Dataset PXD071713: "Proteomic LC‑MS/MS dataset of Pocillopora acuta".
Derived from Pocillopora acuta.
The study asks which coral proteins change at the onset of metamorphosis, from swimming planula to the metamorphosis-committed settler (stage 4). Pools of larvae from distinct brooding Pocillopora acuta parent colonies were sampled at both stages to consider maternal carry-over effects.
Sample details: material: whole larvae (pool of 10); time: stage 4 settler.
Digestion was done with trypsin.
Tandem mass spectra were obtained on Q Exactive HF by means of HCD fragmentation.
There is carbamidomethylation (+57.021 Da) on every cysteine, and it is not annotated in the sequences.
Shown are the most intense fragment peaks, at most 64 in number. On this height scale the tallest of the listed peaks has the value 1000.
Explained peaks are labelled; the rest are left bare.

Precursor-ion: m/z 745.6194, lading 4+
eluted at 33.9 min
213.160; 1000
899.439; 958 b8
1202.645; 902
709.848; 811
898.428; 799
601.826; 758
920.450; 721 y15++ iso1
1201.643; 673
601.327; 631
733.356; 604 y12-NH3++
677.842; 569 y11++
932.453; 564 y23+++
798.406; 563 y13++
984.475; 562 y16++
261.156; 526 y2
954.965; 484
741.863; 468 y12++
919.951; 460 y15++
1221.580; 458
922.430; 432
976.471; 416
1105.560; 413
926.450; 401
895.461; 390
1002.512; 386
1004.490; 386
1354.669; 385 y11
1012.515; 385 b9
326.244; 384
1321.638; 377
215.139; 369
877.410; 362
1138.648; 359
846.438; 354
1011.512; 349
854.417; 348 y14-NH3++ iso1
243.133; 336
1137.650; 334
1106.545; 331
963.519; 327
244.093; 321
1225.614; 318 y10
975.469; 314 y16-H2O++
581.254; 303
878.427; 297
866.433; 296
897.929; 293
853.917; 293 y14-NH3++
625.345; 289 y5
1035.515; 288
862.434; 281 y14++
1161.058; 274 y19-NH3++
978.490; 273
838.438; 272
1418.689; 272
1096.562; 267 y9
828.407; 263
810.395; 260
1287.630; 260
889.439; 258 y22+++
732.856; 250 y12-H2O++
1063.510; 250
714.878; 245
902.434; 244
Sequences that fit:
- ALEEAKQELEDQLQEEEDKVNHLNK (0.99)
Modified residues: none
Formula: C125H203N35O49
Theoretical neutral mass: 2978.4469 Da
Precursor error: +0.5 ppm
Share of listed intensity explained: 36%
Bond coverage: 13 of 24
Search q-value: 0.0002
Measured neutral mass: 2978.448 Da